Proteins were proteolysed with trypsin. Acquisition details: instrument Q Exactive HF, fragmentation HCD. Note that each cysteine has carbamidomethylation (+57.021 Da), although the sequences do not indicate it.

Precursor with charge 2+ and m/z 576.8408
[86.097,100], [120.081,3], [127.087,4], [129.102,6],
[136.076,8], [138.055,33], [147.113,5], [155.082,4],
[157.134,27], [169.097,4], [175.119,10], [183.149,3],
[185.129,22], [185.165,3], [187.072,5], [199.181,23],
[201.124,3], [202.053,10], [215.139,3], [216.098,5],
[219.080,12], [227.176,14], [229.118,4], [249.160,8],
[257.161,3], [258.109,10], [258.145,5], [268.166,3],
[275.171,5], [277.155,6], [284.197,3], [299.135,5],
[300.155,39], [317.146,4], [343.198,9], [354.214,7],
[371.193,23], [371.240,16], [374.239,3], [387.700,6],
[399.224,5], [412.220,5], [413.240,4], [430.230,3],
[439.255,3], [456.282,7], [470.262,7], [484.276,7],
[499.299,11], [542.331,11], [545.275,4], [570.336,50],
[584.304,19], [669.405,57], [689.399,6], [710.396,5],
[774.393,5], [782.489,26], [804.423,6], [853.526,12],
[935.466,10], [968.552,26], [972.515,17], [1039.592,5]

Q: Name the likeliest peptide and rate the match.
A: LADALVAQPVR (prob. 99%)

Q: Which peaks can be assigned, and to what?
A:
86.10 immonium L/I
669.41 y6
570.34 y5
300.16 b3
157.13 a2
968.55 y9
782.49 y7
371.19 b4
185.13 b2
371.24 y3
853.53 y8
499.30 y4
258.11 internal ADA
175.12 y1
343.20 a4
456.28 a5
484.28 b5
354.21 y3-17
277.16 y5-17(2+)
1039.59 y10
399.22 internal DALV
187.07 internal AD
284.20 internal ALV
257.16 y2-17